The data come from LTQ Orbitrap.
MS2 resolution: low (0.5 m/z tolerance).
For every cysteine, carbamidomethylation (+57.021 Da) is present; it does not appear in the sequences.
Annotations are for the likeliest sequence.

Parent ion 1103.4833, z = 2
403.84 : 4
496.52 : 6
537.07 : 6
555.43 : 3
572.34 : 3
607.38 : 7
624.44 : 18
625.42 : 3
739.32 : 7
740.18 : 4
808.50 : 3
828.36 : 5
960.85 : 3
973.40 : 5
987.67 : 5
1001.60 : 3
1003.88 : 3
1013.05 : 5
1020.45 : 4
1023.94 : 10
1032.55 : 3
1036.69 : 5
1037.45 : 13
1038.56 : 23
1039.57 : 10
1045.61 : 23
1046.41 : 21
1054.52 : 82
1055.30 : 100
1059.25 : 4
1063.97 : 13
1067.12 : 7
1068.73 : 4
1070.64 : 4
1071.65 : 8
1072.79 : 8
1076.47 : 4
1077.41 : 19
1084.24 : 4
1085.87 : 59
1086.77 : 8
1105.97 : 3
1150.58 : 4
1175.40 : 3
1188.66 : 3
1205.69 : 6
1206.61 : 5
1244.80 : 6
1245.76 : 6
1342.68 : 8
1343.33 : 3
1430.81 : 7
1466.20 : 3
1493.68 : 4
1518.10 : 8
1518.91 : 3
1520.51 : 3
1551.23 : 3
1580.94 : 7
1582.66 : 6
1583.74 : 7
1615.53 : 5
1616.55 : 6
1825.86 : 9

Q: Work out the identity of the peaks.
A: 624.44 [y5], 739.32 [y6 +D], 1038.56 [y9 +PTT], 1205.69 [y10 +S(ph)], 1342.68 [y11 +H], 808.50 [y14^2 +SSV], 1001.60 [b10], 1582.66 [b15], 1825.86 [b17 +QD], 607.38 [y5-NH3], 1430.81 [y13-H3PO4], 1070.64 [b11-H3PO4], 1150.58 [b11-H2O], 1054.52 [p-H3PO4^2], 625.42 [y5+i], 740.18 [y6+i], 1039.57 [y9+i], 1206.61 [y10+i], 1583.74 [b15+i]

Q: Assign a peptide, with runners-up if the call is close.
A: STTTTVSSVHS(ph)PTTDQDFSK
Match confidence: 98%
Runners-up: n/a

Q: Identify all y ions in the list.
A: y5, y6, y9, y10, y11 and y14.

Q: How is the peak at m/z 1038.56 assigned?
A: At m/z 1038.56: y9, corresponding to the last 9 residues (PTTDQDFSK), charge 1+.